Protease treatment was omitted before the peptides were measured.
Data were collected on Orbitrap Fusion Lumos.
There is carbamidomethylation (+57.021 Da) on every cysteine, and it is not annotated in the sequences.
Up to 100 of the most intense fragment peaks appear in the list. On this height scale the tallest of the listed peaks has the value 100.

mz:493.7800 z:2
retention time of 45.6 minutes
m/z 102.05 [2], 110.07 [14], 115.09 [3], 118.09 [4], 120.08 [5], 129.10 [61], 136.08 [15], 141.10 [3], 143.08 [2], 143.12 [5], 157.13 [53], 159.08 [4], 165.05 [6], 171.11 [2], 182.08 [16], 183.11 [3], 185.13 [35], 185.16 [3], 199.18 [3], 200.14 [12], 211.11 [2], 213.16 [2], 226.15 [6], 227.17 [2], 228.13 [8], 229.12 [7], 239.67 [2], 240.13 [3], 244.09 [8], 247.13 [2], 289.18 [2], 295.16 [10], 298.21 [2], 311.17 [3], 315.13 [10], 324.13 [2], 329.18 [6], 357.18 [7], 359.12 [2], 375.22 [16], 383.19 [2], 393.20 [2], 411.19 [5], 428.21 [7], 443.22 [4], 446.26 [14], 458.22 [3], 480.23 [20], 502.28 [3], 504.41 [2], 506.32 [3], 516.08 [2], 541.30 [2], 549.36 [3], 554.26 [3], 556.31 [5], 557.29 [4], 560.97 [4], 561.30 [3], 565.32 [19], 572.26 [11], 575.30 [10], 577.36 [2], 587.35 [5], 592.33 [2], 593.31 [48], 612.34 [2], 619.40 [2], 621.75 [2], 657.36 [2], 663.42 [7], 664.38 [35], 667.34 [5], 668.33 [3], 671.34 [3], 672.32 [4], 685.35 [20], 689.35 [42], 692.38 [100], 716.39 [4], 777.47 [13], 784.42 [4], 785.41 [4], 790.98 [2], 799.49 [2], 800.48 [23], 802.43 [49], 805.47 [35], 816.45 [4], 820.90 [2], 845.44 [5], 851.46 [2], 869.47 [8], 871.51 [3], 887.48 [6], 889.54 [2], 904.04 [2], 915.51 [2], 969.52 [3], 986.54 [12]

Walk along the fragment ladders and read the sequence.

The precursor at m/z 493.7800 with charge 2+ has a neutral mass of 985.545 Da.

y series from the C-terminal end, starting value H2O + H+ (19.018):
y1 118.09: +99.07 = V
y2 247.13: +129.04 = E
y3 375.22: +128.09 = K
y4 446.26: +71.04 = A
y5 575.30: +129.04 = E
y6 689.35: +114.05 = N
y7 802.43: +113.08 = L/I
y8 915.51: +113.08 = L/I
Interval from the last y ion to the full peptide (MH+): 71.04 = A

The b series goes from the N-terminus, and its starting value is a proton (1.007):
b2 185.13: +184.12 = a gap, perhaps A + L/I
b3 298.21: +113.08 = L/I
b5 541.30: +243.09 = a gap, perhaps D + Q, or E + N, or G + W
b? 869.47: +328.17 = an open gap
From the final b ion to the whole peptide (MH+ minus water): 99.07 = V

It matches ALLNEAKEV, which is 985.544 Da by calculation. Telling L from I takes more than these masses.

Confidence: almost certain, 99%
Peak labels: {"y1": 118.09, "y2": 247.13, "y3": 375.22, "y4": 446.26, "y5": 575.30, "y6": 689.35, "y7": 802.43, "y8": 915.51, "b2": 185.13, "b3": 298.21, "b5": 541.30, "b8": 869.47, "y2-H2O": 229.12, "y5-H2O": 557.29, "y6-H2O": 671.34, "y6-NH3": 672.32, "y7-H2O": 784.42, "y7-NH3²⁺": 393.20, "b8-H2O": 851.46, "a2": 157.13, "int. EAK-H2O": 311.17, "int. NEA": 315.13, "int. EAK": 329.18, "int. LNE": 357.18, "int. LNEA": 428.21, "int. NEAK": 443.22, "int. EAKE": 458.22, "Imm-E": 102.05}